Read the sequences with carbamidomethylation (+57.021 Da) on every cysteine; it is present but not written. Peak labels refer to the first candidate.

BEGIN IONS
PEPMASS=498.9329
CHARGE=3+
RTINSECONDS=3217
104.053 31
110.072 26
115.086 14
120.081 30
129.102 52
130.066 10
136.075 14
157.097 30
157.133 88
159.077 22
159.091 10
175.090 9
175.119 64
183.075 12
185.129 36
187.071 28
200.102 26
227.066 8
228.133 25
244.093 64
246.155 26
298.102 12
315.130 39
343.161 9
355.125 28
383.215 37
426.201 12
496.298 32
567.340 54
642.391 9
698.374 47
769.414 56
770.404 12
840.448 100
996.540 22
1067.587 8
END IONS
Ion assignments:
y1 175.119
y2 246.155
y3 383.215
y4 496.298
y5 567.340
y6 698.374
y7 769.414
y8 840.448
y10 996.540
y11 1067.587
b2 185.129
a2 157.133
GV-CO internal 129.102
GV internal 157.097
DA-CO internal 159.077
DA internal 187.071
AQ internal 200.102
AGV internal 228.133
QD internal 244.093
AQD internal 315.130
DAGV internal 343.161
Imm-M 104.053
Imm-H 110.072
Peptide: IAQDAGVAAMALHAR [firm, 99%]
PTMs: none
Chemical formula: C63H107N21O19S
Monoisotopic mass: 1493.7773 Da
Error: -0.3 ppm
Explained intensity: 84%
Bonds covered: 11 of 14
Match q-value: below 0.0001
Measured neutral mass: 1493.777 Da
Residues whose order the peaks leave open: I1-A2, Q3-D4, G6-V7

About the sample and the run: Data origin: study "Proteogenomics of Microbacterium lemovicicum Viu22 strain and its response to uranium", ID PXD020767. Source species: Microbacterium sp. LEw-1055. Sample conditions: strain: Viu22. The proteins underwent trypsin digestion. Measurements were performed with Q Exactive HF as the instrument.